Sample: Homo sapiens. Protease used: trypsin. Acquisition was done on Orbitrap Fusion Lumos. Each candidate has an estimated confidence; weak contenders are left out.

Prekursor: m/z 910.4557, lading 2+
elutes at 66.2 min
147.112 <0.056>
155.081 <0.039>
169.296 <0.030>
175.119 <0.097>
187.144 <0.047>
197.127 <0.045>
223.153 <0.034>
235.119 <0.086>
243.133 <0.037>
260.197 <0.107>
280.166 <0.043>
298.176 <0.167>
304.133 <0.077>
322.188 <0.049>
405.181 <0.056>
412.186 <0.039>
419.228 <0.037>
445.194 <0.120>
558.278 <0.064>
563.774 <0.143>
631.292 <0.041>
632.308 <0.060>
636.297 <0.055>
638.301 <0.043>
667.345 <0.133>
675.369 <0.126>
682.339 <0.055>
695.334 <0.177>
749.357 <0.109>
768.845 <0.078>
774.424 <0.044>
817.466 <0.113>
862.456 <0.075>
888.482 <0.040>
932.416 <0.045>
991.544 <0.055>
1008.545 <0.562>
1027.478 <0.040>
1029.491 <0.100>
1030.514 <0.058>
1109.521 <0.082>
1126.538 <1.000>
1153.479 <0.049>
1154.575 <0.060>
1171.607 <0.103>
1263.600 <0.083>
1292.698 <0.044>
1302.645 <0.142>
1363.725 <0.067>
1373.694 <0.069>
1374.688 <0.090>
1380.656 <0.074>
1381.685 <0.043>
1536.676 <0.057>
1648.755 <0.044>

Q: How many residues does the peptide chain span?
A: The peptide has 16 residues.

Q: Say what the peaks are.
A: {"y9+": 1008.545, "b3-H2O+": 298.176, "y11+": 1302.645, "y6+": 675.369, "y2+": 260.197, "y10+": 1171.607, "y12+ iso1": 1374.688, "internal-TMA": 304.133, "y12+": 1373.694, "y10-NH3+": 1154.575, "y1+": 147.112, "internal-TTMA": 405.181, "a2+": 187.144, "b2-H2O+": 197.127, "b6-H2O+": 631.292}

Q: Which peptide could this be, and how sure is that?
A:
  LTTMAMYPHVTQADLK [0.99]

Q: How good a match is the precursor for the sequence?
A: Computed m/z 910.4577, giving -2.2 ppm error.

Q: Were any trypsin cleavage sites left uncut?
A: Count: 0.